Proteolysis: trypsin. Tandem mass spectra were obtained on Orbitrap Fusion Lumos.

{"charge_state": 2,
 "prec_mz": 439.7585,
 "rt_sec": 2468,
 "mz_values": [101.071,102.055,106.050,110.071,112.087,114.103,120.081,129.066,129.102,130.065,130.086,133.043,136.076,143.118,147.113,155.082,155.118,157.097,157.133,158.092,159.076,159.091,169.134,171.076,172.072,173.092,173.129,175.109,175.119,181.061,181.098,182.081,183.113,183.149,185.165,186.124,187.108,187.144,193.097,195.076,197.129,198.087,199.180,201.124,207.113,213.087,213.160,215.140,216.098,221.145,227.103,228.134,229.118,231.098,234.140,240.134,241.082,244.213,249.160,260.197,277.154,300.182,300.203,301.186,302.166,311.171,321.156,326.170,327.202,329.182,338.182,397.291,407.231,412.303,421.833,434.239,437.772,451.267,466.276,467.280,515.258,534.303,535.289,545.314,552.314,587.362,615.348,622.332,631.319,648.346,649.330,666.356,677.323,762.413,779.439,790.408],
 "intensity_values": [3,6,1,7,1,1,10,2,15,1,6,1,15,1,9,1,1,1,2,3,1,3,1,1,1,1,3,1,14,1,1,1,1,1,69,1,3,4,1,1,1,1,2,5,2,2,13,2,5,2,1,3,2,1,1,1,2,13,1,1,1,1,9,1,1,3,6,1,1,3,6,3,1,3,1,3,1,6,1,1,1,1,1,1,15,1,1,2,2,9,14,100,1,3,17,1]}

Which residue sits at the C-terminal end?
R, arginine.

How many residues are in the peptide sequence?
It has 7 residues.

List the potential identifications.
VINTLYR
Estimated confidence: near certain

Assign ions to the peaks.
imm. R-NH3 = 112.087 | imm. Y = 136.076 | y1-NH3 = 158.092 | y1 = 175.119 | a2 = 185.165 | internal-TL-CO = 187.144 | internal-TL-H2O = 197.129 | internal-NT-H2O = 198.087 | b2 = 213.160 | internal-TL = 215.140 | internal-NT = 216.098 | internal-IN = 228.134 | internal-LY-CO = 249.160 | internal-LY = 277.154 | internal-INT-H2O = 311.171 | y2-NH3 = 321.156 | b3 = 327.202 | internal-INT = 329.182 | y2 = 338.182 | y3-NH3 = 434.239 | y3 = 451.267 | y4-H2O = 534.303 | y4-NH3 = 535.289 | y4 = 552.314 | y5-H2O = 648.346 | y5-NH3 = 649.330 | y5 = 666.356 | y6-NH3 = 762.413 | y6 = 779.439